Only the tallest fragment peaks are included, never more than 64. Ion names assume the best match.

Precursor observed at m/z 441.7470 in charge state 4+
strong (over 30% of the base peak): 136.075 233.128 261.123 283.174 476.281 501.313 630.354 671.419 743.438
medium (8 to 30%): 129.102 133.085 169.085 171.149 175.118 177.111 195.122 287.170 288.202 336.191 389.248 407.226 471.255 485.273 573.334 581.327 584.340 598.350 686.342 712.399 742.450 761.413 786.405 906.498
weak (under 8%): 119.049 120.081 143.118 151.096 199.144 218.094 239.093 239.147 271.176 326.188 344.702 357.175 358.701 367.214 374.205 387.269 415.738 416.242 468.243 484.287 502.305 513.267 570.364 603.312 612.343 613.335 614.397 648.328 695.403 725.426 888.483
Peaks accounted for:
175.118 → y1
288.202 → y2
389.248 → y3
476.281 → y4
573.334 → y5
287.170 → y5(2+)
630.354 → y6
743.438 → y7
906.498 → y8
485.273 → b4
598.350 → b5
761.413 → b6
271.176 → y2-NH3
612.343 → y6-H2O
613.335 → y6-NH3
725.426 → y7-H2O
888.483 → y8-H2O
177.111 → b3-H2O(2+)
468.243 → b4-NH3
581.327 → b5-NH3
357.175 → int(ENL)
374.205 → int(LYP)
136.075 → Y immonium
Hits:
1. LKENLYPYLGPSTLR | 99%
Mass error: -1.6 ppm
Bond coverage: 11 of 14
From protein: Vacuolar protein sorting-associated protein 45 (VPS45, Q9NRW7)
Location: 482-496

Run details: Sample source (organism): Homo sapiens. Enzyme: trypsin. Precursors were fragmented using HCD.